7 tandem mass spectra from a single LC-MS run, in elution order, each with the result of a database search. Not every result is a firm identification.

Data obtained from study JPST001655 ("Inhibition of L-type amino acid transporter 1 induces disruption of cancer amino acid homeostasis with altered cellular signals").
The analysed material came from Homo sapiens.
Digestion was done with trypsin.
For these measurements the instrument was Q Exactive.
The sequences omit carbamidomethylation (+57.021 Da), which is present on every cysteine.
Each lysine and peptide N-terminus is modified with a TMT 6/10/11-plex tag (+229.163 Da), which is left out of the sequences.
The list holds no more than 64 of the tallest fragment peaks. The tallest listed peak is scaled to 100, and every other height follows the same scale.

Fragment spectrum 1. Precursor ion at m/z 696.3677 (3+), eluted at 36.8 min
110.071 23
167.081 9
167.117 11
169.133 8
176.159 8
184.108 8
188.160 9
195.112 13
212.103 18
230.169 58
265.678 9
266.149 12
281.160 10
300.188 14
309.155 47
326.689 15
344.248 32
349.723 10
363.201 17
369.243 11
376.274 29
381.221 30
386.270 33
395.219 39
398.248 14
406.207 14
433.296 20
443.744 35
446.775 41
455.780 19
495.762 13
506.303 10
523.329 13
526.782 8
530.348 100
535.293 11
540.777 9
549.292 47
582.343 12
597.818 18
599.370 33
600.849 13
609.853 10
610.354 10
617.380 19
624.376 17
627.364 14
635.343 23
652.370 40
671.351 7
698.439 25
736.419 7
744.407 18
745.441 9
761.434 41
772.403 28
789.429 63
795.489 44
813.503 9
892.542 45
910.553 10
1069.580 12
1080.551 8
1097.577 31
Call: RHEHPPNPPVS[Phospho]PGK, very high
Calculated mass: 2086.0879 Da | Matched intensity: 78% | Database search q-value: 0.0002 | Observed mass: 2086.081 Da
Fragment annotation: 530.348 is y3, 789.429 is b4, 230.169 is whole tag, 309.155 is internal PPN, 549.292 is b7 2+, 892.542 is y7-H3PO4, 795.489 is y6-H3PO4, 446.775 is y7-H3PO4 2+, 761.434 is a4, 652.370 is b3, 395.219 is b4 2+, 443.744 is b5 2+, 599.370 is y4-H3PO4, 386.270 is b1, 1097.577 is b7, 376.274 is y1, 772.403 is b4-NH3, 698.439 is y5-H3PO4, 635.343 is b3-NH3, 110.071 is H immonium, 433.296 is y2, 597.818 is b8 2+, 212.103 is internal PN, 624.376 is a3, 326.689 is b3 2+, 398.248 is y6-H3PO4 2+, 406.207 is internal PPNP, 300.188 is y4-H3PO4 2+, 495.762 is y7 2+, 195.112 is internal PP, 600.849 is y10-H3PO4 2+, 523.329 is b2, 1069.580 is a7, 167.117 is internal PP-CO, 506.303 is b2-NH3, 349.723 is y5-H3PO4 2+, 265.678 is y3 2+, 540.777 is b7-NH3 2+, 1080.551 is b7-NH3, 184.108 is internal PN-CO

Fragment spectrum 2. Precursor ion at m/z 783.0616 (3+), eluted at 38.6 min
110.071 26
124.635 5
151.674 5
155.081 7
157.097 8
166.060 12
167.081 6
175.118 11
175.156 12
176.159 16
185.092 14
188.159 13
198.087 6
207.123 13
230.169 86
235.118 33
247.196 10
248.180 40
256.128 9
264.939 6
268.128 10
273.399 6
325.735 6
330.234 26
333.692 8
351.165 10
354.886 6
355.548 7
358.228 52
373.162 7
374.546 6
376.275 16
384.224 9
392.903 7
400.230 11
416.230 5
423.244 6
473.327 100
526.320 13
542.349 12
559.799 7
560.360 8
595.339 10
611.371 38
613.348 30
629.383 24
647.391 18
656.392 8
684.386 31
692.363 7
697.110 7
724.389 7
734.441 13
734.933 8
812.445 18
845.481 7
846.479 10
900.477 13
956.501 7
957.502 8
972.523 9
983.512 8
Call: QPASAQSTPSTT[Phospho]PHSSPK, low; else QPASAQST[Phospho]PSTTPHSSPK, very low; else QPASAQS[Phospho]TPSTTPHSSPK, very low; else QPASAQSTPS[Phospho]TTPHSSPK, very low
Localization is not certain.
Observed mass: 2346.163 Da
Fragment annotation, assuming the first: 473.327 is y2, 230.169 is whole tag, 358.228 is b1, 235.118 is internal PH, 684.386 is b5, 613.348 is b4, 330.234 is a1, 110.071 is H immonium, 629.383 is y4-H2O, 812.445 is b6, 647.391 is y4, 376.275 is y1, 185.092 is internal PS, 207.123 is internal PH-CO, 526.320 is b3, 542.349 is y3-H2O, 595.339 is b4-H2O, 256.128 is internal PAS, 157.097 is internal PS-CO, 656.392 is a5, 560.360 is y3, 167.081 is internal PS-H2O

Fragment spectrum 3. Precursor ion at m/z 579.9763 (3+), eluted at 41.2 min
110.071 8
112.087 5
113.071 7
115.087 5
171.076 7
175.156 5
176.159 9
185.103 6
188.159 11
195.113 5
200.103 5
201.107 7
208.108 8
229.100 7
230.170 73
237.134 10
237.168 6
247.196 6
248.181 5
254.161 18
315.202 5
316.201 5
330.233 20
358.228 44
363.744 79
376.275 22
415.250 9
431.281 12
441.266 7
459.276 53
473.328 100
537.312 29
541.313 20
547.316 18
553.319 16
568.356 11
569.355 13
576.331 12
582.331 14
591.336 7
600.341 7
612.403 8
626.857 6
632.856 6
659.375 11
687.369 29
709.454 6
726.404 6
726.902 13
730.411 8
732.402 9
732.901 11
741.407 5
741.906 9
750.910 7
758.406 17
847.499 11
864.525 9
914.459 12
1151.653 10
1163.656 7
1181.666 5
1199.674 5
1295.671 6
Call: QTPMASS[Phospho]PRPK, high; else QTPMAS[Phospho]SPRPK, very low
Localization is not certain.
Calculated mass: 1736.9050 Da | Matched intensity: 62% | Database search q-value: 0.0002 | Observed mass: 1736.907 Da
Fragment annotation, assuming the first: 473.328 is y2, 363.744 is y4 2+, 230.170 is whole tag, 459.276 is b2, 358.228 is b1, 687.369 is b4, 376.275 is y1, 330.233 is a1, 547.316 is p-H3PO4 3+, 254.161 is internal PR, 758.406 is b5, 431.281 is a2, 914.459 is b7-H3PO4, 659.375 is a4, 730.411 is a5, 612.403 is y3-NH3, 441.266 is b2-H2O, 229.100 is internal PM, 201.107 is internal PM-CO, 591.336 is y9-H3PO4 2+, 237.168 is y2 2+, 709.454 is y4-NH3, 1181.666 is y9-H3PO4, 112.087 is R-NH3 immonium

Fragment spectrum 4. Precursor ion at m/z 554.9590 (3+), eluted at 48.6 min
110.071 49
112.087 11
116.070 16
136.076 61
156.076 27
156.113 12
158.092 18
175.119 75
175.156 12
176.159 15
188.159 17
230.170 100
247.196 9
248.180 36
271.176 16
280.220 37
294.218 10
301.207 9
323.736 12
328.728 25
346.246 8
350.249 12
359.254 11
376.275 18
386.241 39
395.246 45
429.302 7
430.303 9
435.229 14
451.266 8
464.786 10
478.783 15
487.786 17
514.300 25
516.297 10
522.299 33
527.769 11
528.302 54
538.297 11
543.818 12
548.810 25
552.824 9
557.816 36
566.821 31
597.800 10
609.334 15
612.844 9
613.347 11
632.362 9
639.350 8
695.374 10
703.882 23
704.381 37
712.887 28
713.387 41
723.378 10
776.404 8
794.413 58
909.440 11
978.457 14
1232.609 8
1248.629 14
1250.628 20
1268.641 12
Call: KS[Phospho]DANASYLR, very high
Calculated mass: 1661.8544 Da | Matched intensity: 46% | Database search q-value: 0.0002 | Observed mass: 1661.855 Da
Fragment annotation: 230.170 is whole tag, 175.119 is y1, 136.076 is Y immonium, 794.413 is y7, 386.241 is b3-H3PO4 2+, 557.816 is b7-H3PO4 2+, 522.299 is p-H3PO4 3+, 514.300 is b6-H3PO4 2+, 328.728 is b2-H3PO4 2+, 158.092 is y1-NH3, 271.176 is y2-NH3, 609.334 is y5, 478.783 is b5-H3PO4 2+, 978.457 is y9-H3PO4, 435.229 is b3 2+, 112.087 is R-NH3 immonium, 538.297 is y4, 909.440 is y8, 527.769 is b5 2+, 294.218 is b1 2+, 723.378 is y6, 597.800 is b7-H2O 2+, 639.350 is b8-H3PO4 2+, 451.266 is y3, 776.404 is y7-H2O

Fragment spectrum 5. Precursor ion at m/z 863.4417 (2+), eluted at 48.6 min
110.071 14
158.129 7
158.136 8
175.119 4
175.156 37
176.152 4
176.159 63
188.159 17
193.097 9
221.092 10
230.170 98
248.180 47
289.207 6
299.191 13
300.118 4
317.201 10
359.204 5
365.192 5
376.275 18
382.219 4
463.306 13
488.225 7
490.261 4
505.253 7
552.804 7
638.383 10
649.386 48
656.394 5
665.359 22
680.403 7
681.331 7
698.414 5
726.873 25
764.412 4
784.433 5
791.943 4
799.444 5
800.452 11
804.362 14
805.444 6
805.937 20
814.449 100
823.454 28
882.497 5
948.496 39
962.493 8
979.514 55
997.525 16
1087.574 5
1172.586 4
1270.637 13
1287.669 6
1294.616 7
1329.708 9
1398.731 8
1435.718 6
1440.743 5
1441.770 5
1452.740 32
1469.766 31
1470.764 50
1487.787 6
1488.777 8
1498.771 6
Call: S[Phospho]PQRPSDWSK, very high
Calculated mass: 1724.8653 Da | Matched intensity: 41% | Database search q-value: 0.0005 | Observed mass: 1724.869 Da
Fragment annotation: 814.449 is p-H3PO4 2+, 230.170 is whole tag, 979.514 is b7-H3PO4, 649.386 is y3, 948.496 is y6, 665.359 is y9 2+, 376.275 is y1, 463.306 is y2, 1329.708 is y9, 552.804 is y7 2+, 681.331 is internal PQRPSD, 680.403 is b4-H3PO4, 1087.574 is y7-NH3, 764.412 is y4, 382.219 is internal PQR, 300.118 is internal PSD, 490.261 is b7-H3PO4 2+

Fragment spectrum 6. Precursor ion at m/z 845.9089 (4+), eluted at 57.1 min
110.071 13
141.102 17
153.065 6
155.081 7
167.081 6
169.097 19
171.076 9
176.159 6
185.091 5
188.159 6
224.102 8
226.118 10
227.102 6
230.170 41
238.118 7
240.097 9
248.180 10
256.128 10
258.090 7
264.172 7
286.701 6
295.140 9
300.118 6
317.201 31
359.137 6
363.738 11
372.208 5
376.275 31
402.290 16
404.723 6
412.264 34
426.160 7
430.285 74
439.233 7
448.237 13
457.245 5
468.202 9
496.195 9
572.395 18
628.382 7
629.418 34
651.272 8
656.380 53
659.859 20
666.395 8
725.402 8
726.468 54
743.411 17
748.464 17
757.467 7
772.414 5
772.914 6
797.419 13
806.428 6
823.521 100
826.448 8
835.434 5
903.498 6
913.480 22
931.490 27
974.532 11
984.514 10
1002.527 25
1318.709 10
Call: SLPESTSAPASGPSDGS[Phospho]PQPCTHPPGPVK, high
Calculated mass: 3379.6161 Da | Matched intensity: 82% | Observed mass: 3379.606 Da
Fragment annotation: 823.521 is y6, 430.285 is b2, 726.468 is y5, 656.380 is b4, 230.170 is whole tag, 412.264 is y6 2+, 629.418 is y4, 376.275 is y1, 317.201 is b1, 931.490 is b7, 1002.527 is b8, 913.480 is b7-H2O, 659.859 is y10 2+, 169.097 is internal AP, 572.395 is y3, 743.411 is b5, 141.102 is internal AP-CO, 402.290 is a2, 110.071 is H immonium, 363.738 is y5 2+, 974.532 is a8, 1318.709 is y10, 256.128 is internal SAP, 984.514 is b8-H2O, 226.118 is internal PQ, 496.195 is internal PCTH, 826.448 is b6-H2O, 725.402 is b5-H2O, 155.081 is internal GP, 628.382 is a4, 258.090 is internal PC, 238.118 is internal SAP-H2O, 359.137 is internal PCT, 903.498 is a7, 167.081 is internal PS-H2O, 227.102 is internal PE, 772.914 is y12 2+ iso1, 300.118 is internal PSD, 286.701 is y3 2+, 835.434 is y14-H3PO4 2+, 772.414 is y12 2+, 185.091 is internal PS

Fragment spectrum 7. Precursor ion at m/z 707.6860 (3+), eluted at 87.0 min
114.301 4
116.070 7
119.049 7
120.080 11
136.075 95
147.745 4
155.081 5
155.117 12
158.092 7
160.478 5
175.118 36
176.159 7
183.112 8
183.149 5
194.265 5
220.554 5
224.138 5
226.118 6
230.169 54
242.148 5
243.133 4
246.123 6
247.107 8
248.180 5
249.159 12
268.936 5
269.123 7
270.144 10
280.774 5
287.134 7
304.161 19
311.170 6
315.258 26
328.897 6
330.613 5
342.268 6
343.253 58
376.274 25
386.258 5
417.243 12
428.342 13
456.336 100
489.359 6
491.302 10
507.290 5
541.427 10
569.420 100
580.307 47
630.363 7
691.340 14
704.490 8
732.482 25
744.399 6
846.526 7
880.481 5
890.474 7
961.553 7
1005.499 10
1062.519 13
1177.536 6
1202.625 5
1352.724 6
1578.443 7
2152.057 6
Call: LILYNDGDS[Phospho]LQYIER, very high
Calculated mass: 2120.0394 Da | Matched intensity: 72% | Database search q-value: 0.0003 | Observed mass: 2120.036 Da
Fragment annotation: 569.420 is b3, 456.336 is b2, 136.075 is Y immonium, 343.253 is b1, 230.169 is whole tag, 580.307 is y4, 175.118 is y1, 315.258 is a1, 732.482 is b4, 304.161 is y2, 691.340 is y5-NH3, 428.342 is a2, 1062.519 is y9-H3PO4, 417.243 is y3, 541.427 is a3, 1005.499 is y8-H3PO4, 704.490 is a4, 890.474 is y7-H3PO4, 961.553 is b6, 846.526 is b5, 158.092 is y1-NH3, 287.134 is y2-NH3, 1177.536 is y10-H3PO4, 1202.625 is b9-H3PO4, 242.148 is internal LQ, 243.133 is internal IE